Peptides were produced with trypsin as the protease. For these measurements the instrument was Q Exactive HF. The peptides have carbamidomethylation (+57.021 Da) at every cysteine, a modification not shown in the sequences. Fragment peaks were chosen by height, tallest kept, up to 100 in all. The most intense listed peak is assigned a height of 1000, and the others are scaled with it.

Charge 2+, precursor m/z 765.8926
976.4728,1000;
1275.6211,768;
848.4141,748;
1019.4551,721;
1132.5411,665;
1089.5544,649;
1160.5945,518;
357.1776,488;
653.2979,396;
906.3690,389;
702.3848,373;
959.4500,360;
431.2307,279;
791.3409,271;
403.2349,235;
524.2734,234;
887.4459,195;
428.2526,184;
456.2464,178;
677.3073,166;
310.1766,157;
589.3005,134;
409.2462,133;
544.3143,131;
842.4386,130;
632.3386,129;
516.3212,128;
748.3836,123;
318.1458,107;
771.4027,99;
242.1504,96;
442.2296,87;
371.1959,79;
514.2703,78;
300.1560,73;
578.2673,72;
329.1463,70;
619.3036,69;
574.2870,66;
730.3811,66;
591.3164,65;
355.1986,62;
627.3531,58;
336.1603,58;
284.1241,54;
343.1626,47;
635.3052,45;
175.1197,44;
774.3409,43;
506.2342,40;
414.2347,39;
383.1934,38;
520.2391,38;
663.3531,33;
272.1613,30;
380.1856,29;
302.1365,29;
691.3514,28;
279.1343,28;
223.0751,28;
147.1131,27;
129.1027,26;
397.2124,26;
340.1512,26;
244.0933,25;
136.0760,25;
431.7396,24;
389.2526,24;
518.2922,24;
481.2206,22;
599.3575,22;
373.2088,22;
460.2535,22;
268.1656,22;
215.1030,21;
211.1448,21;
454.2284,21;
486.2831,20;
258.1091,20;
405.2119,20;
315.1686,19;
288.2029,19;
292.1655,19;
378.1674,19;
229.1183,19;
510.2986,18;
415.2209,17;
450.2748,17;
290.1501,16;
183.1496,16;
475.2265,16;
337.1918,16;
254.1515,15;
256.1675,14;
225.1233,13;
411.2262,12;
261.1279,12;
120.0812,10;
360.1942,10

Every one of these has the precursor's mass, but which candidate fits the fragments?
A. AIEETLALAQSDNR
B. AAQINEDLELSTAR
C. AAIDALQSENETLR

Choose C, AAIDALQSENETLR. Count of matched b and y ions: 2 for A, 3 for B and 14 for C.

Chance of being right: 0.99
Labelled peaks: 175.12 y1; 256.17 b3; 288.20 y2; 300.16 int(AID); 371.20 b4; 389.25 y3; 414.23 a5; 442.23 b5; 518.29 y4; 632.34 y5; 730.38 y13^2; 848.41 y7; 959.45 y8-NH3; 976.47 y8; 1089.55 y9; 1160.59 y10; 1275.62 y11